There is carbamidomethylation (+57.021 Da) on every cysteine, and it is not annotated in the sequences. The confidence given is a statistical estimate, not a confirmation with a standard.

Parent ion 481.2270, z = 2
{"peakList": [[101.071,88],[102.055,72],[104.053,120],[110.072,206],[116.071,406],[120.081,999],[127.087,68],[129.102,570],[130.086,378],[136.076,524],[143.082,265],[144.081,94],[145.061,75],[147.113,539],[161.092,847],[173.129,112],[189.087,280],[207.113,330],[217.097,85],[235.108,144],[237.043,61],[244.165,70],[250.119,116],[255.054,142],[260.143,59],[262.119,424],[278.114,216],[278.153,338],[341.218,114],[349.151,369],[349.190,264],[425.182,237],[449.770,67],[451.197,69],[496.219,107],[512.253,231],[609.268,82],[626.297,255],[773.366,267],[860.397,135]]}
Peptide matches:
1) TSFNYAMK - 99%
Elemental formula: C43H64N10O13S
Calculated monoisotopic mass: 960.4375 Da
Precursor error: +2.0 ppm
Cleavages seen: 7 of 7
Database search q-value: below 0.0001
Protein: NAD(P)H dehydrogenase [quinone] 1 (Nqo1, Q64669)
Organism: Mus musculus
Neutral mass: 960.439 Da
Stretches of unproven order: none
Fragment ions:
- 120.081: immonium F
- 161.092: a2
- 129.102: y1-H2O
- 147.113: y1
- 136.076: immonium Y
- 262.119: internal-FN
- 130.086: y1-NH3
- 349.151: internal-SFN
- 278.153: y2
- 207.113: internal-SF-CO
- 189.087: b2
- 773.366: y6
- 349.190: y3
- 626.297: y5
- 425.182: internal-FNY
- 512.253: y4
- 278.114: internal-NY
- 235.108: internal-SF
- 860.397: y7
- 104.053: immonium M
- 250.119: internal-NY-CO
- 496.219: internal-FNYA
- 217.097: internal-SF-H2O
- 609.268: y5-NH3
- 260.143: y2-H2O

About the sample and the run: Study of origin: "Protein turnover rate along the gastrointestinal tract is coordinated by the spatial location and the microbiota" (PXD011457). Sampled organism(s): Mus musculus. Sample conditions: fraction: SAX fraction pH 3. The peptides result from digestion with trypsin. Fragmentation: HCD.